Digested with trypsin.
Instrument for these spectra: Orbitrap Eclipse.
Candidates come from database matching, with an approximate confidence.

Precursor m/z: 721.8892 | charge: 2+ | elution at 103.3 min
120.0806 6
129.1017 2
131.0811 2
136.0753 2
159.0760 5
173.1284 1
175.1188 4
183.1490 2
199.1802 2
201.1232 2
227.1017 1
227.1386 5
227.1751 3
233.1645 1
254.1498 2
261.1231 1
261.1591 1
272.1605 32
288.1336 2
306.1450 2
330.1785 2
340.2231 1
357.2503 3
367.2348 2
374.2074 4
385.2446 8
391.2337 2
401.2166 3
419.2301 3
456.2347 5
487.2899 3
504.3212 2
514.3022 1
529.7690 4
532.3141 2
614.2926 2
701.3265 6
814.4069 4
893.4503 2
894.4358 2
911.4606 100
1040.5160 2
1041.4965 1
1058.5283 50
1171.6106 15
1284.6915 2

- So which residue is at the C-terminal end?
  That is arginine (R).

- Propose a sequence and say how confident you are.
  {"SALLFPLSFYER": 0.99}

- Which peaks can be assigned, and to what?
  120.0806 = imm. F, 131.0811 = a2, 136.0753 = imm. Y, 159.0760 = b2, 173.1284 = int(LS-CO), 175.1188 = y1, 199.1802 = int(LL-CO), 201.1232 = int(LS), 227.1751 = int(LL), 233.1645 = int(LF-CO), 254.1498 = b3-H2O, 261.1591 = int(LF), 272.1605 = b3, 357.2503 = a4, 367.2348 = b4-H2O, 385.2446 = b4, 456.2347 = y7^2+, 504.3212 = a5, 514.3022 = b5-H2O, 529.7690 = y8^2+, 532.3141 = b5, 614.2926 = y4, 701.3265 = y5, 814.4069 = y6, 893.4503 = y7-H2O, 894.4358 = y7-NH3, 911.4606 = y7, 1040.5160 = y8-H2O, 1041.4965 = y8-NH3, 1058.5283 = y8, 1171.6106 = y9, 1284.6915 = y10

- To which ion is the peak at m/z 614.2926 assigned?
  Peak at m/z 614.2926, assigned y4: the last 4 residues (FYER), charge 1+.